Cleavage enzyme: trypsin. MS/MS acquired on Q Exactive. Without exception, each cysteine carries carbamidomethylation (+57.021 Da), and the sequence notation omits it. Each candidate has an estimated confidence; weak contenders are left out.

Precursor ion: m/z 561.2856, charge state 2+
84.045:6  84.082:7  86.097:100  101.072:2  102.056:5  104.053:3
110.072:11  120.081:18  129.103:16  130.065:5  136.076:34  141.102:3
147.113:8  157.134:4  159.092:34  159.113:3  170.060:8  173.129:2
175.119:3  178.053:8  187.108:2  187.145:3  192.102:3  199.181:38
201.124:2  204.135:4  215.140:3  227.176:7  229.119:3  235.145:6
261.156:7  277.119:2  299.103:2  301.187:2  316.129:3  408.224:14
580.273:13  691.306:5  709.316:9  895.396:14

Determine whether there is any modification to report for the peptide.
No, none.

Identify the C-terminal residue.
The residue is lysine (K).

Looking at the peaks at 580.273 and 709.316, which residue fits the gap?
Difference 129.043, in line with glutamate (E) (residue mass 129.043).

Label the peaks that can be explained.
Imm-E-H2O at 84.045 | Imm-K-NH3 at 84.082 | Imm-L/I at 86.097 | Imm-E at 102.056 | Imm-F at 120.081 | y1-H2O at 129.103 | y1 at 147.113 | Imm-W at 159.092 | y2-NH3 at 187.108 | a2 at 199.181 | y2 at 204.135 | b2 at 227.176 | y3 at 261.156 | int. WE at 316.129 | y4 at 408.224 | y6 at 580.273 | y7-H2O at 691.306 | y7 at 709.316 | y8 at 895.396

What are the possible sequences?
LLWEGDFGGK (99%)

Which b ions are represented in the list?
b2.